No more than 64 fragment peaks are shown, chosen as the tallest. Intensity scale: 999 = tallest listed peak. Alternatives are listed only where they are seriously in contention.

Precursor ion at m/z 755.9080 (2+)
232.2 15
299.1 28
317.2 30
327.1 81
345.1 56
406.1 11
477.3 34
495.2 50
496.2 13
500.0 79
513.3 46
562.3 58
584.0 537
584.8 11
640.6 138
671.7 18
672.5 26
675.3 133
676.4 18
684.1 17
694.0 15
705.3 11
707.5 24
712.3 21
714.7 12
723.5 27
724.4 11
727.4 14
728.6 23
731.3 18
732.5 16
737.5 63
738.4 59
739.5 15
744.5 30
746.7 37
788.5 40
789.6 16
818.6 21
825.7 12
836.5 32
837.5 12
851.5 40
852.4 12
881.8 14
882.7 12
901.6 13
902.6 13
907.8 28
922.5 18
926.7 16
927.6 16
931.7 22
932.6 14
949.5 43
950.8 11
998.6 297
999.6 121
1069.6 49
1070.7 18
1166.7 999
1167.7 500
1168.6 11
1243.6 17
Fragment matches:
562.3 → y4
675.3 → y5 +I
788.5 → y6 +I
998.6 → y8 +PL
500.0 → y8(2+)
1069.6 → y9 +A
1166.7 → y10 +P
584.0 → y10(2+)
640.6 → y11(2+) +L
345.1 → b4
513.3 → b6 +PA
723.5 → b8 +PL
836.5 → b9 +I
949.5 → b10 +I
327.1 → b4-H2O
495.2 → b6-H2O
818.6 → b9-H2O
931.7 → b10-H2O
317.2 → a4
496.2 → b6-H2O 13C
676.4 → y5 13C
724.4 → b8 13C
789.6 → y6 13C
837.5 → b9 13C
932.6 → b10-H2O 13C
999.6 → y8 13C
1070.7 → y9 13C
1167.7 → y10 13C
Suggested sequence: SGSLPAPLIIEEER, 99%
Elemental formula: C66H111N17O23 | Monoisotopic mass: 1509.8039 Da | Precursor error: -1.6 ppm | Share of listed intensity explained: 82% | Backbone bonds with an ion: 7 of 13 | Neutral mass: 1509.801 Da | Residues the ladder does not order: S1-S3, P7-L8, E11-R14

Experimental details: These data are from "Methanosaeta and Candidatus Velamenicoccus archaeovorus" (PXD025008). The sample: run type: fraction series; organism: Methanosaeta and Candidatus Velamenicoccus archaeovorus (enrichment culture); material: cells; medium: methanogenic medium with limonene as carbon source; fraction: gel slice 01. The proteins were cleaved with trypsin. The instrument was LTQ Orbitrap Velos, and the fragmentation method was CID. Fragments were measured at unit resolution, so match them within 0.5 m/z.